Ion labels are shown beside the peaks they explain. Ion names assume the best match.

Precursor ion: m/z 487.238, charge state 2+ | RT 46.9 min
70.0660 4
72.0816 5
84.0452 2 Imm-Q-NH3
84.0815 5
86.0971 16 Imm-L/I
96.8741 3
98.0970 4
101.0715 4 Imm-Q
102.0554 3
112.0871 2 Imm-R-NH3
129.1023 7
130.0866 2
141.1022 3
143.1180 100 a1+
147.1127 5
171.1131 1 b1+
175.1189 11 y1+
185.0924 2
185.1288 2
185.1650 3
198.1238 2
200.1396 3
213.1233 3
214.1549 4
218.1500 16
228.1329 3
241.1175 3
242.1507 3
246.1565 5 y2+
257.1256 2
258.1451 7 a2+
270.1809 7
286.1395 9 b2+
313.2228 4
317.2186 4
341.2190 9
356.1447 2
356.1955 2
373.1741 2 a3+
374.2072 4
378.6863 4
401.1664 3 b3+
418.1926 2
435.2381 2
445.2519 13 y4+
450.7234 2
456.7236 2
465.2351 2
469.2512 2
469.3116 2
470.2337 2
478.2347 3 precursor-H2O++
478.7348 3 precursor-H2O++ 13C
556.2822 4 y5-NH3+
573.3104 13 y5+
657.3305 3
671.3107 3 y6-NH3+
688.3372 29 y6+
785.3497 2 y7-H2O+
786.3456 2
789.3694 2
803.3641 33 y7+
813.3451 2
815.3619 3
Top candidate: [Carbamidomethyl]-LDDQAQAR
How sure: 85%
Calculated mass: 972.4625 Da; Intensity explained: 64%; Cleavages seen: 6 of 7; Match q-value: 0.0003; Neutral mass: 972.461 Da; Stretches of unproven order: A5-Q6

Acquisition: Conditions of this sample: organism: Synechococcus; treatment: cyanophage infection. Protein digestion was performed with trypsin. How were the spectra acquired? On Q Exactive, using HCD.